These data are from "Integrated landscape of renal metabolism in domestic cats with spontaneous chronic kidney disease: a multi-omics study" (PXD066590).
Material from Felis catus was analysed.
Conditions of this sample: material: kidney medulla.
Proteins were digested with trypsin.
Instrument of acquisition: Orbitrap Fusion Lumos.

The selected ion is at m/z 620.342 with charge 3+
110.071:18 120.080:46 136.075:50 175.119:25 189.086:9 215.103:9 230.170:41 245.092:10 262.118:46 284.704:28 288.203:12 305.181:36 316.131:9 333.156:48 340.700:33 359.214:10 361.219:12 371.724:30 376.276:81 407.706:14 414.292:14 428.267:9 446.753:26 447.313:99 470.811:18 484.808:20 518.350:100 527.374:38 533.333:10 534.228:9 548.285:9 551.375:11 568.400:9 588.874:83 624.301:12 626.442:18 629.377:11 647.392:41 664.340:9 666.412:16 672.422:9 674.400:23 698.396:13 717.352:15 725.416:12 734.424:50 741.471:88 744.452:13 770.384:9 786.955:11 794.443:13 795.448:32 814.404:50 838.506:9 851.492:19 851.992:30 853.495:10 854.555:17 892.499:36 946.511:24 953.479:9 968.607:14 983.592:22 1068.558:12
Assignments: 175.119 = y1, 288.203 = y2, 414.292 = b2, 527.374 = b3, 626.442 = b4, 741.471 = b5, 854.555 = b6, 983.592 = b7, 230.170 = cleaved tag
Peptide: [TMT6plex]-ALLVDLEPGTMDSIR [highly likely]
Formula: C78[13C]4H140N19[15N]O26S
Bonds covered: 8 of 14
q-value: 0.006
Species: Felis catus
Measured neutral mass: 1858.004 Da
Residues whose order the peaks leave open: A1-L2, P8-S13